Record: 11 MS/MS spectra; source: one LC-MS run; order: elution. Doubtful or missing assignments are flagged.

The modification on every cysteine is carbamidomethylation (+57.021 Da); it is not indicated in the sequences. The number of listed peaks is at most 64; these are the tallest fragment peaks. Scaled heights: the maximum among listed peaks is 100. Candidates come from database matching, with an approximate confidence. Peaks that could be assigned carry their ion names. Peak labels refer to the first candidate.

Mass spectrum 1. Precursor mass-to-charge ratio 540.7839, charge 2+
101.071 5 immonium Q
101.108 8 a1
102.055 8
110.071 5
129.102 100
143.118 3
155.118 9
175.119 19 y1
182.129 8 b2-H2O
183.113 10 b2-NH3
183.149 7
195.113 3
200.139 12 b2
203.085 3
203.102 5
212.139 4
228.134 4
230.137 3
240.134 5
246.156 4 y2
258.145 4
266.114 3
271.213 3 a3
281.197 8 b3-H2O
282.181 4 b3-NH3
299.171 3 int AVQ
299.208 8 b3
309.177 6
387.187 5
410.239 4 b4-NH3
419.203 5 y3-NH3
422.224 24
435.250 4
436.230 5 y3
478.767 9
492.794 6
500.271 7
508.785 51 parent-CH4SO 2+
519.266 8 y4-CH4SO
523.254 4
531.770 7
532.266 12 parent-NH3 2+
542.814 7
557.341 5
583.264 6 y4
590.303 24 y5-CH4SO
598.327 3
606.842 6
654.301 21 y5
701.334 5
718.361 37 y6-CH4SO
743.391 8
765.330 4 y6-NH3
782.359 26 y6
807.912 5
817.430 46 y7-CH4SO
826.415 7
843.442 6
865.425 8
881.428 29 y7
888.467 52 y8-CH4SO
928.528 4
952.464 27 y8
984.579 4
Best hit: KAVQAM(ox)W(kyn)AR [90%]
Bonds covered: 8 of 8
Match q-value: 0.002

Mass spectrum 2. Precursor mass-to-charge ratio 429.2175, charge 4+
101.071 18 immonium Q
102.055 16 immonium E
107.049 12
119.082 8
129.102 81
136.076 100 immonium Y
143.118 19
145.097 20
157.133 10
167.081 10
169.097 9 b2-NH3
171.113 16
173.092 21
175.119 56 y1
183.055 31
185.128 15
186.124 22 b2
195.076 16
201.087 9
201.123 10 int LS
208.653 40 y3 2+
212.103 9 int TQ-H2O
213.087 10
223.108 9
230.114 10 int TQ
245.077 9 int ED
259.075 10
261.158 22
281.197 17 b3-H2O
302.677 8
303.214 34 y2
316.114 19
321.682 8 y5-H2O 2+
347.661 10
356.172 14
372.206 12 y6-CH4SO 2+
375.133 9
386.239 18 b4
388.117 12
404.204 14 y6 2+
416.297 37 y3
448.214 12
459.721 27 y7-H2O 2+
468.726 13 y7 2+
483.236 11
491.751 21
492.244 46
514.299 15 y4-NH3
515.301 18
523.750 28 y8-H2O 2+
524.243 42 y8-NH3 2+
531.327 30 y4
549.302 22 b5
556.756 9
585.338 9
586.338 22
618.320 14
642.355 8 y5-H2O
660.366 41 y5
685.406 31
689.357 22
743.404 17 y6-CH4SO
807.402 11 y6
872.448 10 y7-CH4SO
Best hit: GKLSYTQQ(deam)M(ox)EDLKR [90%] / GKLSYTQ(deam)QM(ox)EDLKR [5%]
Positional isomers that this scan does not fully resolve.
Bonds covered: 10 of 13
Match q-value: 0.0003

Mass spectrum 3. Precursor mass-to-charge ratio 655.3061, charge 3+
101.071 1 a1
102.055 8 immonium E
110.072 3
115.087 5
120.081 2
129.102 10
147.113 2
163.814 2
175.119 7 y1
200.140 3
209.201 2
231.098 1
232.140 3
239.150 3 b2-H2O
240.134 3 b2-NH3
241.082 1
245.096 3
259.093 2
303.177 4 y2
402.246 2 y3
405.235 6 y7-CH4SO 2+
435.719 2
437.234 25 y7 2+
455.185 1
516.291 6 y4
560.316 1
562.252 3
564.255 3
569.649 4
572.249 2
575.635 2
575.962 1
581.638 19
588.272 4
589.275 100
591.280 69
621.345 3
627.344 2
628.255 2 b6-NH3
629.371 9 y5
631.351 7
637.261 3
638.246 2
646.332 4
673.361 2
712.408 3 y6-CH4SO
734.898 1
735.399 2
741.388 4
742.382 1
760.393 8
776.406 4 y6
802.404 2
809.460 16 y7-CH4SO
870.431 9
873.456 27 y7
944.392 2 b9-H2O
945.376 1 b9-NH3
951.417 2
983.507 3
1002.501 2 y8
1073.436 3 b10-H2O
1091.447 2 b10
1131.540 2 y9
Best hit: QKN(deam)GDTSTEEPM(ox)LNVQR [90%]
Bonds covered: 9 of 16
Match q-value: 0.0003

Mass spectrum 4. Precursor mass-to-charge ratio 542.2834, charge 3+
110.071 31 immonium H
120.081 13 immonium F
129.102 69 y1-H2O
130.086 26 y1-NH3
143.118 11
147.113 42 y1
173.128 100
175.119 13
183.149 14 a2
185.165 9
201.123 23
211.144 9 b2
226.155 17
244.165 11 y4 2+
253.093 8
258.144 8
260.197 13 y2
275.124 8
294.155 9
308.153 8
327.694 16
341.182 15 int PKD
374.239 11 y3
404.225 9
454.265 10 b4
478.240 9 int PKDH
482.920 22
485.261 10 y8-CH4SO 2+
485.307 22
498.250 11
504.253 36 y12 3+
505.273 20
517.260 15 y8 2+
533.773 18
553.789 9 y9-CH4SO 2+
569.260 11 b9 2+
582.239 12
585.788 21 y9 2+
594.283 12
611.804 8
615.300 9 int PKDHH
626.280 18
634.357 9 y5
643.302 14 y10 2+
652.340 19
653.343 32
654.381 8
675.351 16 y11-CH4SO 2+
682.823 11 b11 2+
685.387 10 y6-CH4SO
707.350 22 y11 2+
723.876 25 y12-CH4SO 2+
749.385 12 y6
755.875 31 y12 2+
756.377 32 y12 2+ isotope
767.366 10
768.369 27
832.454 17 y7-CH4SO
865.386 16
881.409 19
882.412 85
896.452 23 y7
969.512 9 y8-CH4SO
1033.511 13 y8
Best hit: LPKDHHFDM(ox)INIK isolated at M+1 [99%]
Bonds covered: 12 of 12
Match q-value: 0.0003

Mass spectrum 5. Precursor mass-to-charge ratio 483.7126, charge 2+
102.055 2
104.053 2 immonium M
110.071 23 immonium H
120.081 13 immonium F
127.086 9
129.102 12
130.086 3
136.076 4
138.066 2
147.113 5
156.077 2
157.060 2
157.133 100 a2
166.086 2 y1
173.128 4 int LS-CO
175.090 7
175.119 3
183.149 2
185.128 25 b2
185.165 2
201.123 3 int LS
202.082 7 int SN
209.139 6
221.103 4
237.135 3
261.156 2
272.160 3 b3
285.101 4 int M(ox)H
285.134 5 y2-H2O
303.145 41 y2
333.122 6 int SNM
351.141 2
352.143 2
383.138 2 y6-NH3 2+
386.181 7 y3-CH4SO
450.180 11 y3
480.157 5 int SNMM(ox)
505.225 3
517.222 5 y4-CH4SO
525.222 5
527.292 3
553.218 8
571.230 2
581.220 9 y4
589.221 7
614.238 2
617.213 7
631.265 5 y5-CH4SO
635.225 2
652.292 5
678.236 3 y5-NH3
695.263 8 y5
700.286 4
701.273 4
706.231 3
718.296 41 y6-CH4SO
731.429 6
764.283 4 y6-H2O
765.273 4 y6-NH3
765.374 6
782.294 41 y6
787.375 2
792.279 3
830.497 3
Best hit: ALSNMM(ox)HF [98%]
Bonds covered: 6 of 7
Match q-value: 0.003

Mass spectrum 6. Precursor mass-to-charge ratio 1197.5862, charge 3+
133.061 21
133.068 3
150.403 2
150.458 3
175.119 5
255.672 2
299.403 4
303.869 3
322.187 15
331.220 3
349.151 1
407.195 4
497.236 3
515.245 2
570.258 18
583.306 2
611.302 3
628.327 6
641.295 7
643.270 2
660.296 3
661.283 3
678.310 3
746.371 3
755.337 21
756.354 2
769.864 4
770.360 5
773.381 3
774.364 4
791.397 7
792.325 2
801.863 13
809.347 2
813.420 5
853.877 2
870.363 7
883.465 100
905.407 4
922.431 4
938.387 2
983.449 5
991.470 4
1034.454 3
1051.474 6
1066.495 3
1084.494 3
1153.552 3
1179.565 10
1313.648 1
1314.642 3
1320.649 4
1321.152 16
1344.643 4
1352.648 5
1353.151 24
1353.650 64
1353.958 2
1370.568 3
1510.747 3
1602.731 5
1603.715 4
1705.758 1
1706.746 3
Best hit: none found

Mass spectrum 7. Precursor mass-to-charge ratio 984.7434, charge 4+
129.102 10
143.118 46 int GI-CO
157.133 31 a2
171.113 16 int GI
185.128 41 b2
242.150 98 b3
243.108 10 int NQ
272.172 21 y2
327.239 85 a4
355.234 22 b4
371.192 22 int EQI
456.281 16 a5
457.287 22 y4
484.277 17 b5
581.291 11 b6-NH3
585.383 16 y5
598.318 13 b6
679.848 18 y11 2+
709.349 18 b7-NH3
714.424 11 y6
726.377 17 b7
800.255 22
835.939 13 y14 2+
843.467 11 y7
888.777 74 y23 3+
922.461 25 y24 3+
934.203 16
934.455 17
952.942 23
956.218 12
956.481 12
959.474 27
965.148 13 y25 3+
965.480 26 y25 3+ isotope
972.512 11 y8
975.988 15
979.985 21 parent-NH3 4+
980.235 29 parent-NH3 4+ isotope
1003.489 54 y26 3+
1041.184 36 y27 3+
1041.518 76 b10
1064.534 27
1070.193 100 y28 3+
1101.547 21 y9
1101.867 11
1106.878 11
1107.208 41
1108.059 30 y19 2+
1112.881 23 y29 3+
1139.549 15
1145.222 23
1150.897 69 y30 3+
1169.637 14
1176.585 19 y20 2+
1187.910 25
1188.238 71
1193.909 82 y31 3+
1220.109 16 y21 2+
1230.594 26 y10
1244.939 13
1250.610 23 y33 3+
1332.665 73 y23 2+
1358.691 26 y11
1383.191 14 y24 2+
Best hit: LAGIENQSLDQTPQSHSSEQIQAIKEEEEEKGKPR isolated at M+2 [99%]
Bonds covered: 24 of 34
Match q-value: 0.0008

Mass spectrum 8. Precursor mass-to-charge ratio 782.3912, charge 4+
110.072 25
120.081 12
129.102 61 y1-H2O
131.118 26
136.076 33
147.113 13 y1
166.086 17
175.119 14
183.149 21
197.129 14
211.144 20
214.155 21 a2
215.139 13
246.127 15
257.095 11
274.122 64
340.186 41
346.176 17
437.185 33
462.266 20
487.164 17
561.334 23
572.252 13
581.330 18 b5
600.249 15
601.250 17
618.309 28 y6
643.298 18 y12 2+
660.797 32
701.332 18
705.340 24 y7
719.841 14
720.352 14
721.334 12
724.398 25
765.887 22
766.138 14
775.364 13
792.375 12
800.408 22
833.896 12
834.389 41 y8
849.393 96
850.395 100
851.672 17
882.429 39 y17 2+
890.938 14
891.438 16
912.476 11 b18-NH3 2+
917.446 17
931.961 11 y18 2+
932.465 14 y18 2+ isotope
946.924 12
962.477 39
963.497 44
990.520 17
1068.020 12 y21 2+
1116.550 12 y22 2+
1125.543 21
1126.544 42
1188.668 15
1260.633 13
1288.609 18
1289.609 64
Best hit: QLPLEPESPSGQVGPRPAPPQEESPSSEAK isolated at M+1 [90%]
Bonds covered: 10 of 29
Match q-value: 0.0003

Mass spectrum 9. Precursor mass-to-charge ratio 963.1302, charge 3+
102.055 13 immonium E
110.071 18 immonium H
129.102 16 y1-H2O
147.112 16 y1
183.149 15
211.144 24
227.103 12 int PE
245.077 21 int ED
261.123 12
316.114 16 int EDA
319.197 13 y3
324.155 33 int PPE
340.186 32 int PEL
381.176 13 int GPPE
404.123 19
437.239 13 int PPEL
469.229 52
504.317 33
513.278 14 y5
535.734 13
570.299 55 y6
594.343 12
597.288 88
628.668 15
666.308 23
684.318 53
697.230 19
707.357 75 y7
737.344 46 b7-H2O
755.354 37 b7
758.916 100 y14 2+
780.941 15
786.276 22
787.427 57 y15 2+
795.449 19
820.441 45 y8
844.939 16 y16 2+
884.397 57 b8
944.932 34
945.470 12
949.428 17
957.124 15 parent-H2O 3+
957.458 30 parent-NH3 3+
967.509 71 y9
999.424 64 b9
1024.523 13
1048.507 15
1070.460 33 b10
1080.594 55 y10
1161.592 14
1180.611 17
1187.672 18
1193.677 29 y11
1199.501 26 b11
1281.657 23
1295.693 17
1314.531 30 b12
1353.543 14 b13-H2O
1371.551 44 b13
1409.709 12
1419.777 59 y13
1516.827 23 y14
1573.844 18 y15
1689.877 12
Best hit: IGEE(me)QSPEDAEDGPPELLFIHGGHTAK [30%] / IGE(me)EQSPEDAEDGPPELLFIHGGHTAK [30%] / IGEEQSPE(me)DAEDGPPELLFIHGGHTAK [25%]
Positional isomers that this scan does not fully resolve.

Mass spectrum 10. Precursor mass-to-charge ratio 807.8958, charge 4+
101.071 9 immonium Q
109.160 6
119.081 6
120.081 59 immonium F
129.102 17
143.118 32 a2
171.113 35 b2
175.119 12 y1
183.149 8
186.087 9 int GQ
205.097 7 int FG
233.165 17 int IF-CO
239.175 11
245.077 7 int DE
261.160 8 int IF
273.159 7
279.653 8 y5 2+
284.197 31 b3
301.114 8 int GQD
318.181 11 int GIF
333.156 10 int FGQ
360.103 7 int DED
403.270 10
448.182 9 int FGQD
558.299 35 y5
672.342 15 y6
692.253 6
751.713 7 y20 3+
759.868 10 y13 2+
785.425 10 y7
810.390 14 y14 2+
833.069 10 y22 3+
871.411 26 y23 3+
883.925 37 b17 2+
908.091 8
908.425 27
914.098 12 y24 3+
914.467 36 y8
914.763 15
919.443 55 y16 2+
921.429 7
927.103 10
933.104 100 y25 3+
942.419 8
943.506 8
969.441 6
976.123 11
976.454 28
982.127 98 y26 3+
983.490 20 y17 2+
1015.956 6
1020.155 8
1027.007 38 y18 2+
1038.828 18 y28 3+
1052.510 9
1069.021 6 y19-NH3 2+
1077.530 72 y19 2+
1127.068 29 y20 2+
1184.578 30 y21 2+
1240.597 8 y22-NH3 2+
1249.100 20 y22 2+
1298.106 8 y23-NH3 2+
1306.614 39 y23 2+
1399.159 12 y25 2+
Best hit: IGIFGQDEDVTSKAFTGREFDELNPSAQR isolated at M+1 [99%]
Bonds covered: 21 of 28
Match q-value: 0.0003

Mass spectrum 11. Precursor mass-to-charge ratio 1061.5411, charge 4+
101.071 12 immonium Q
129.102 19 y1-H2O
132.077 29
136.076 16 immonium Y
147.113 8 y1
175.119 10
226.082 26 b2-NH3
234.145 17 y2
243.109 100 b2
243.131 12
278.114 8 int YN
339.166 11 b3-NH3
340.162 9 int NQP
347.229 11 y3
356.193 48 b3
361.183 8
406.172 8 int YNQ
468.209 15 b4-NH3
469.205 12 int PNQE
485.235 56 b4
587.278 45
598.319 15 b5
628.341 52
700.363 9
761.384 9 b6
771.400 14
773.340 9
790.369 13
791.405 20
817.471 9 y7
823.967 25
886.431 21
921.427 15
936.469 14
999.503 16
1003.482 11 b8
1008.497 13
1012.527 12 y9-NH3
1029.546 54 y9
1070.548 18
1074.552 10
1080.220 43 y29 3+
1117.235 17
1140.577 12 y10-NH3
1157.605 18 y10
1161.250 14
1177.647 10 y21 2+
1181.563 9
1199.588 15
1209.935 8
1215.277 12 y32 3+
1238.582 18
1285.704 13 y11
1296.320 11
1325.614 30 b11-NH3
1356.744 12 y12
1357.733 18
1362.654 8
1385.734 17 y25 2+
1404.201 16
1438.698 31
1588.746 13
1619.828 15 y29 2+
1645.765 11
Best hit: NQLEIYNQPNQEGPFDVKETEIAVQAKQPDVEEILSK isolated at M+2 [90%]
Bonds covered: 16 of 36
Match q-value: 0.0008

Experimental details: Organism of origin: Homo sapiens. Sample conditions: material: right atrium biopsy; clinical group: mitral valve regurgitation; fraction: 11. Digestion protease: trypsin. Instrument = Q Exactive; fragmentation = HCD.